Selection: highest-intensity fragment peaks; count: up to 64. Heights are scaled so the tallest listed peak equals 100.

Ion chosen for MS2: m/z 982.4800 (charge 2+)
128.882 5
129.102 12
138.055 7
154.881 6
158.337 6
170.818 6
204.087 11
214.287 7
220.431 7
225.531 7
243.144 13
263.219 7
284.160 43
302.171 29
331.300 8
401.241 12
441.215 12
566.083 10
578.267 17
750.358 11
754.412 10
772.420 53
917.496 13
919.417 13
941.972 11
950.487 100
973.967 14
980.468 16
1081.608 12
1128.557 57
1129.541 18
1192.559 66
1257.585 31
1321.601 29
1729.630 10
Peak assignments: y3 +M[Oxidation]FK = 441.215; y4 +H = 578.267; y8 = 980.468; y10 +PD = 1192.559; y11 +E = 1321.601; b3 +STL = 302.171; b4 +V = 401.241; b7 +NKE = 772.420; y1-H2O = 129.102; y10-CH4SO = 1128.557; y11-CH4SO = 1257.585; b3-H2O = 284.160; b7-H2O = 754.412; prec-CH4SO²⁺ = 950.487; prec-NH3²⁺ = 973.967; NK internal = 243.144
Candidates:
  STLVNKEPDSMLAHM[Oxidation]FK, highly likely, 90%
PTMs: oxidation on M15
Formula: C85H138N22O27S2
Explained intensity: 75%
Cleavages seen: 7 of 16
From protein: BTB/POZ domain-containing protein KCTD9 (KCTD9, Q7L273)

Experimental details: Source organism: Homo sapiens. Proteins were proteolysed with trypsin. How were the ions fragmented? By HCD.